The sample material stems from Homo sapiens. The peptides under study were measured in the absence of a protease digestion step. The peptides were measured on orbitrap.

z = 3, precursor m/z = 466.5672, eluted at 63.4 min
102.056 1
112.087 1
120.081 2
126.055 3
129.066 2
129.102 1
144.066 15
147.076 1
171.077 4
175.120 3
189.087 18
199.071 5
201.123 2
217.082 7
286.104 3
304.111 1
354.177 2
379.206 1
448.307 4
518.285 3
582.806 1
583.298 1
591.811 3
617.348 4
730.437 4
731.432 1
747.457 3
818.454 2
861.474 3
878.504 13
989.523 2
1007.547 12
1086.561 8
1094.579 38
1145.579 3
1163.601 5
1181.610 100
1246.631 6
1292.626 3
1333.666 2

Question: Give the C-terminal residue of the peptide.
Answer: Arginine, written R.

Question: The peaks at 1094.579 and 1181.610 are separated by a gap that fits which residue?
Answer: Gap: 87.031 | Match: serine (S) | Residue mass: 87.032

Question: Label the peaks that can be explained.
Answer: 175.120 (y(1)+ +R), 379.206 (y(3)+ +FG), 747.457 (y(6)+ +LVR), 878.504 (y(7)+ +M), 1007.547 (y(8)+ +E), 1094.579 (y(9)+ +S), 1181.610 (y(10)+ +S), 217.082 (b(2)+ +DT), 304.111 (b(3)+ +S), 518.285 (y(4)-NH3+), 617.348 (y(5)-NH3+), 730.437 (y(6)-NH3+), 861.474 (y(7)-NH3+), 1163.601 (y(10)-H2O+), 199.071 (b(2)-H2O+), 286.104 (b(3)-H2O+), 189.087 (a(2)+), 102.056 (immonium E), 112.087 (immonium R-NH3), 120.081 (immonium F)

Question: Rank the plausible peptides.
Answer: DTSSEMLVRFGR, probability 99%

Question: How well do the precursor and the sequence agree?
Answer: The deviation from the calculated m/z of 466.5662 is +2.1 ppm.

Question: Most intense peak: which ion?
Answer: The peak at m/z 1181.610 comes from y(10)+, that is, the last 10 residues (SSEMLVRFGR), charge 1+.

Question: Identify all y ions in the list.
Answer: y1, y3, y6, y7, y8, y9 and y10.